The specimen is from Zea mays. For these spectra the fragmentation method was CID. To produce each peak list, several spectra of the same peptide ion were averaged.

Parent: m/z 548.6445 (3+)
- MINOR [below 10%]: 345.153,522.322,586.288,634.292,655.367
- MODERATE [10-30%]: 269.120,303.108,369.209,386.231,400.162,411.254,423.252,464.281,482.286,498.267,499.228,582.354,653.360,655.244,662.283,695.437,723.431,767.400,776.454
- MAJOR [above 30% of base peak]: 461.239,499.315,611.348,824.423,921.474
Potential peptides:
1. IPLSAQLPGNMVYIK (very high)
PTMs: none | Molecular formula: C76H126N18O20S | Share of listed intensity explained: 72% | Residues whose order the peaks leave open: I1-S4, Q6-L7, Y13-K15
Interpreted peaks:
269.120  internal PGN
303.108  internal GNM
345.153  internal NMV
369.209  internal PLSA
400.162  internal PGNM
411.254  b4
423.252  y3
461.239  y8++
464.281  b5-H2O
482.286  b5
499.228  internal PGNMV
522.322  y4
653.360  y5
662.283  internal PGNMVY
695.437  a7
723.431  b7
767.400  y6
824.423  y7
921.474  y8